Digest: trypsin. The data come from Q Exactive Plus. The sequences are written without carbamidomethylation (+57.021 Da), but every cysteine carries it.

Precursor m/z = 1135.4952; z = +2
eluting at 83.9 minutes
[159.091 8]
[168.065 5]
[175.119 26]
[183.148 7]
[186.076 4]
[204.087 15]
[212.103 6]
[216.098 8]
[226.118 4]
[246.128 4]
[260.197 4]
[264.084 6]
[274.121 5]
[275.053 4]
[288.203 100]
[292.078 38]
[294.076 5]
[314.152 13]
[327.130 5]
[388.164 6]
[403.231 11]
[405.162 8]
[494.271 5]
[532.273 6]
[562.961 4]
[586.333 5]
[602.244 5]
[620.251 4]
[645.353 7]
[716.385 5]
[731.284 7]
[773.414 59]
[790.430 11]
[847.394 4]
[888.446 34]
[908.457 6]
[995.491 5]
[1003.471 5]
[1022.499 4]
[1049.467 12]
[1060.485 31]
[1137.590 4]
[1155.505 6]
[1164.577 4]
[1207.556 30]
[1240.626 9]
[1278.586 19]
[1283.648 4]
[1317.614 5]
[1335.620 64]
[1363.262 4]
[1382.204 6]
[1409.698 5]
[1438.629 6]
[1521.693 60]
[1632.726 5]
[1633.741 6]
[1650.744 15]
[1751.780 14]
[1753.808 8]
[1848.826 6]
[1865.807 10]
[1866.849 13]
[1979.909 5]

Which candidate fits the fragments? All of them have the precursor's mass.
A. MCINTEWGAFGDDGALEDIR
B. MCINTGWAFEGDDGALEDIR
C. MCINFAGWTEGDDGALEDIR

Answer: A

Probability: 99%
Ion assignments: Imm-W 159.091 | y1 175.119 | internal NT 216.098 | internal CI-28 246.128 | a2 264.084 | internal CI 274.121 | y2 288.203 | b2 292.078 | internal CIN 388.164 | y3 403.231 | b3 405.162 | y4 532.273 | b5-18 602.244 | b5 620.251 | y5 645.353 | y6 716.385 | b6-18 731.284 | y7 773.414 | y8 888.446 | y9 1003.471 | y10 1060.485 | y11 1207.556 | y12 1278.586 | y13-18 1317.614 | y13 1335.620 | y14 1521.693 | y15-18 1632.726 | y15-17 1633.741 | y15 1650.744 | y16 1751.780 | y17-17 1848.826 | y17 1865.807